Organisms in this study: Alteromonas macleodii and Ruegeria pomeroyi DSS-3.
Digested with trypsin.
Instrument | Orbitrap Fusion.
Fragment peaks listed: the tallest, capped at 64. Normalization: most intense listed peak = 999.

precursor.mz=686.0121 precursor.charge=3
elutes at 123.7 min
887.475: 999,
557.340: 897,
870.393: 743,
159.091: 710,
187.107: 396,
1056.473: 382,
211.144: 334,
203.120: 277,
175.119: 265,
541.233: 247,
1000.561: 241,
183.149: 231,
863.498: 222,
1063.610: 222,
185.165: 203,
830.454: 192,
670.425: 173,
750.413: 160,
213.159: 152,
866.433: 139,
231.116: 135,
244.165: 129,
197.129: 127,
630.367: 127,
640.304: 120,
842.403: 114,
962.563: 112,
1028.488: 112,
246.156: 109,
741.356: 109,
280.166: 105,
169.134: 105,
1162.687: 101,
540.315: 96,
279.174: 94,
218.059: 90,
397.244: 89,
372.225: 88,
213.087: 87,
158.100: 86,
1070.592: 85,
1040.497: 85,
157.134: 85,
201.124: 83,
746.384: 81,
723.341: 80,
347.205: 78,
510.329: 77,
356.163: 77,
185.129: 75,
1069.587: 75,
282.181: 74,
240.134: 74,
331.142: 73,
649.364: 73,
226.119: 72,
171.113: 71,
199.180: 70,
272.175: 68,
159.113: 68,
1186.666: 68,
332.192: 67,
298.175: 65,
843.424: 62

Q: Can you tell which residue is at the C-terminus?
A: Residue: arginine (R).

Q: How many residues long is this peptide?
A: It has 18 residues.

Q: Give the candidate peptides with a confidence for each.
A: {"DRGPDVTEWLGC[Carbamidomethyl]LPLATR": "secure"}

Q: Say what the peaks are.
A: 175.119 -> y1 +R | 347.205 -> y3 +AT | 557.340 -> y5 +PL | 279.174 -> y5(2+) | 670.425 -> y6 +L | 830.454 -> y7 +C[Carbamidomethyl] | 887.475 -> y8 +G | 1000.561 -> y9 +L | 541.233 -> b5 | 640.304 -> b6 +V | 741.356 -> b7 +T | 870.393 -> b8 +E | 1056.473 -> b9 +W | 540.315 -> y5-NH3 | 723.341 -> b7-H2O | 842.403 -> a8 | 157.134 -> internal-LA-CO | 171.113 -> internal-LG | 185.129 -> internal-LA | 201.124 -> internal-VT | 213.087 -> internal-PD | 218.059 -> internal-GC[Carbamidomethyl] | 282.181 -> internal-PLA | 331.142 -> internal-LGC[Carbamidomethyl] | 159.091 -> W immonium
Apparently also in the isolation window: LPVTVITGFLGAGK (2+), giving 211.144 -> b2 | 332.192 -> y4 | 510.329 -> b5 | 649.364 -> y7 | 750.413 -> y8 | 863.498 -> y9 | 962.563 -> y10 | 1063.610 -> y11 | 1162.687 -> y12